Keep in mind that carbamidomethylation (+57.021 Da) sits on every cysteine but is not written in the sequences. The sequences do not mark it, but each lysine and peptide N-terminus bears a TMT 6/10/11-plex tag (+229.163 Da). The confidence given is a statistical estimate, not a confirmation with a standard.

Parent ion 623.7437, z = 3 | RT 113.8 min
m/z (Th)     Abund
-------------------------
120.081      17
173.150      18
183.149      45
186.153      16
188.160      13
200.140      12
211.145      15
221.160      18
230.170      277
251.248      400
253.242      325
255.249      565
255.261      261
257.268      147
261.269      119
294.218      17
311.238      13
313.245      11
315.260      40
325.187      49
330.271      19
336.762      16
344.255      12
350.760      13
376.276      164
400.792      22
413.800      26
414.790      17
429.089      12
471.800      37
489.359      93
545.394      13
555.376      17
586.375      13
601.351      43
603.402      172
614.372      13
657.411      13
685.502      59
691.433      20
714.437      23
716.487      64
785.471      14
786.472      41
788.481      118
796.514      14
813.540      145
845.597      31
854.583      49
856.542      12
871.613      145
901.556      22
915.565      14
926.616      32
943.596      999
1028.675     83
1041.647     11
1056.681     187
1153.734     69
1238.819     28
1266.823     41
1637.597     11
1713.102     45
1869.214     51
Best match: IKQDLPINIK
Conf.: almost certain
Elemental formula: C78[13C]12H156N17[15N]3O21
Bonds covered: 8 of 9
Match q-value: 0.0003
Protein: Cytosolic non-specific dipeptidase (A0A3Q2FMK7)
Protein positions: 150-159
Taxon: Cyprinodon variegatus
Neutral mass: 1868.209 Da
Peak labels: 376.276 y(1)+ | 489.359 y(2)+ | 603.402 y(3)+ | 716.487 y(4)+ | 813.540 y(5)+ | 926.616 y(6)+ | 1041.647 y(7)+ | 350.760 b(2)++ | 414.790 b(3)++ | 943.596 b(4)+ | 1056.681 b(5)+ | 1153.734 b(6)+ | 1266.823 b(7)+ | 586.375 y(3)-NH3+ | 796.514 y(5)-NH3+ | 315.260 a(1)+ | 1238.819 a(7)+ | 1869.214 precursor+ | 325.187 internal PIN | 601.351 internal KQD | 714.437 internal KQDL | 230.170 intact tag

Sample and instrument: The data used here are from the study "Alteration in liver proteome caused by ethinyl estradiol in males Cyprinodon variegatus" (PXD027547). Taxon: Cyprinodon variegatus. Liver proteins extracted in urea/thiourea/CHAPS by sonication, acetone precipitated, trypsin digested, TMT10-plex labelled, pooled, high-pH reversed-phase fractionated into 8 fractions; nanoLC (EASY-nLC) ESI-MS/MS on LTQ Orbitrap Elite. Conditions of this sample: run type: fraction series; material: liver; sex: male; TMT mix: 5 ethinyl estradiol 100 ng/L pools and 5 solvent control (DMSO) pools; time: 7 days exposure. The protease here was trypsin. Instrument: LTQ Orbitrap Elite.